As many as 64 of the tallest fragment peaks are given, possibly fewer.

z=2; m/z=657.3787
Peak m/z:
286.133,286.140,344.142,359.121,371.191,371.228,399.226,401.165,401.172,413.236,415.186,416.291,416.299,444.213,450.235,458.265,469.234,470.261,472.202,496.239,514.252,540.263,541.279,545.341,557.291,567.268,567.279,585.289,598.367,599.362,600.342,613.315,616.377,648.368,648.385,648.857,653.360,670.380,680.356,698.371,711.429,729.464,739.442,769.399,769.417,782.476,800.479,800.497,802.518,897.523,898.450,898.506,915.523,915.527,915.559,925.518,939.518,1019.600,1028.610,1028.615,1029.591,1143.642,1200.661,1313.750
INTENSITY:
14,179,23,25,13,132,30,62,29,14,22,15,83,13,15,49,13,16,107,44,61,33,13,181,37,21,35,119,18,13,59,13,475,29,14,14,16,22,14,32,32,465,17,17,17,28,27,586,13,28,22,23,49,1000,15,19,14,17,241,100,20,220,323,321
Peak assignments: y3 416.299, y4 545.341, y5 616.377, y6 729.464, y7 800.497, y8 915.527, y8++ 458.265, y9 1028.610, y10 1143.642, y11 1200.661, b3 286.140, b4 399.226, b5 514.252, b6 585.289, b7 698.371, b8 769.417, b9 898.450, y5-H2O 598.367, y8-H2O 897.523, y8-NH3 898.506, b5-H2O 496.239, b6-H2O 567.279, b7-H2O 680.356, a4 371.228, a6 557.291, a7 670.380, precursor-H2O++ 648.368, precursor-NH3++ 648.857, precursor 1313.750, internal-DALA 371.191, internal-GDID 401.165, internal-DIDA 415.186
Best candidate: LGDIDALAELKR (firm)
Calculated monoisotopic mass: 1312.7351 Da
Mass error: +5.9 ppm
Explained intensity: 85%
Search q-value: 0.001
Specificity: one end was not made by the enzyme
Residues whose order the peaks leave open: L10-R12

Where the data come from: In terms of species, the sample is from Chryseobacterium nematophagum. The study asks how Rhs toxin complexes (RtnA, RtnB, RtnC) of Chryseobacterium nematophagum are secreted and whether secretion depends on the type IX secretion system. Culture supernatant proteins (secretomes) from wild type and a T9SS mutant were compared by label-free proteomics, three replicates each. Digestion of the proteins employed trypsin. Instrument = timsTOF HT.